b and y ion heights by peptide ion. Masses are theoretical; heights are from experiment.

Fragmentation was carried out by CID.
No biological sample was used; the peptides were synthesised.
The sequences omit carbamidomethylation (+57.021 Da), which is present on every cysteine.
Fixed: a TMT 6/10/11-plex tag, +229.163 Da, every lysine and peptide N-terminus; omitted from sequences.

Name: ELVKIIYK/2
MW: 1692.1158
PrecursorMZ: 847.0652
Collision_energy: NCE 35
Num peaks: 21
359.2128 230 b1
376.2757 480 y1
464.8152 100 b4++
472.2969 240 b2
521.3572 170 b5++
539.3391 609 y2
561.8862 140 y5++
571.3653 240 b3
577.8993 250 b6++
611.4204 130 y6++
652.4232 480 y3
659.4310 220 b7++
667.9624 999 y7++
765.5072 490 y4
928.6232 569 b4
1041.7073 519 b5
1122.7651 450 y5
1154.7913 599 b6
1221.8335 190 y6
1317.8546 330 b7
1334.9176 200 y7

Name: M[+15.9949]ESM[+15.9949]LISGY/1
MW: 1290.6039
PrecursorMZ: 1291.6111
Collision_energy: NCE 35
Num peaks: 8
377.2056 11 b1
506.2482 74 b2
593.2802 53 b3
740.3156 106 b4
853.3997 351 b5
966.4838 999 b6
1053.5157 372 b7
1110.5372 319 b8

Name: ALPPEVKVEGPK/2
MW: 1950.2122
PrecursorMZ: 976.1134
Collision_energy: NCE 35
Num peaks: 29
301.2073 90 b1
376.2757 30 y1
414.2914 240 b2
473.3285 40 y2
511.3441 10 b3
530.3500 150 y3
608.3969 40 b4
646.9208 10 b8++
659.3926 50 y4
672.4186 30 y8++
711.4421 40 b9++
720.9449 50 y9++
737.4395 50 b5
739.9528 20 b10++
758.4610 50 y5
769.4713 999 y10++
788.4792 10 b11++
826.0134 120 y11++
836.5079 20 b6
1115.7189 70 y6
1193.7659 40 b7
1214.7872 60 y7
1292.8342 40 b8
1343.8298 20 y8
1421.8768 140 b9
1440.8827 80 y9
1478.8983 30 b10
1537.9354 500 y10
1651.0194 30 y11